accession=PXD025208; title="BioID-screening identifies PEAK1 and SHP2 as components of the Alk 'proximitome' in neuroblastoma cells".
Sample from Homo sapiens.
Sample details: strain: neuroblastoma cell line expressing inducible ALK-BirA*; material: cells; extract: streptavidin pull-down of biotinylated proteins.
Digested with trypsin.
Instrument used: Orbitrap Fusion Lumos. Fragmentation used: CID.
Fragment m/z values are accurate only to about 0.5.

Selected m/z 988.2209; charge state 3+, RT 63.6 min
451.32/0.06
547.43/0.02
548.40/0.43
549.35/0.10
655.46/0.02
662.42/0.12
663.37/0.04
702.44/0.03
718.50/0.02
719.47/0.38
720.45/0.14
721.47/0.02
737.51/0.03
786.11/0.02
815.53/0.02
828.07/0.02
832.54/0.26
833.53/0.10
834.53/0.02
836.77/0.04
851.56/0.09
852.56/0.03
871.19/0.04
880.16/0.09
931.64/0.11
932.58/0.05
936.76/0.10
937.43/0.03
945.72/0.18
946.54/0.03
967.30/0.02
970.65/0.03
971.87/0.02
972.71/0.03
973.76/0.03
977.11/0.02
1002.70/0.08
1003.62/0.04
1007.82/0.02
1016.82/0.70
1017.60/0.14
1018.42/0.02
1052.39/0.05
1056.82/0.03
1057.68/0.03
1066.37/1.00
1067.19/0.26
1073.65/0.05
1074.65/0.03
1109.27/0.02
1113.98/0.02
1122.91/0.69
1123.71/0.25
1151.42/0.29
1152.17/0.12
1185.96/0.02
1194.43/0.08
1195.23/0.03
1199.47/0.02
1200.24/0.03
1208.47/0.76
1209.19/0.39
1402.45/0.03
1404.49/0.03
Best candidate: [TMTpro]-K[TMTpro]NPPTYSSSTSMAAVIGNPK[TMTpro]
Confidence: 0.99
Mods: a TMTpro tag on the N-terminus, a TMTpro tag on K1 and a TMTpro tag on K20
Calculated mass: 2961.6415 Da
Error: -0.2 ppm
Share of listed intensity explained: 74%
Protein match: Tetratricopeptide repeat protein 28 (TTC28, Q96AY4)
Residues: 1471-1490
Precursor neutral mass: 2961.641 Da
Residues whose order the peaks leave open: P3-Y6, T10-S11
Ion assignments:
| m/z | ion |
|---|---|
| 451.32 | y1 |
| 548.40 | y2 |
| 549.35 | y2 M+1 |
| 655.46 | b6 2+ |
| 662.42 | y3 |
| 663.37 | y3 M+1 |
| 702.44 | y4-NH3 |
| 719.47 | y4 |
| 720.45 | y4 M+1 |
| 737.51 | b1 |
| 786.11 | b9 2+ |
| 815.53 | y5-NH3 |
| 832.54 | y5 |
| 851.56 | b2 |
| 852.56 | b2 M+1 |
| 880.16 | b11 2+ |
| 931.64 | y6 |
| 932.58 | y6 M+1 |
| 936.76 | b12-H2O 2+ |
| 945.72 | b12 2+ |
| 1002.70 | y7 |
| 1003.62 | y7 M+1 |
| 1016.82 | b14 2+ |
| 1066.37 | b15 2+ |
| 1073.65 | y8 |
| 1074.65 | y8 M+1 |
| 1122.91 | b16 2+ |
| 1151.42 | b17 2+ |
| 1208.47 | b18 2+ |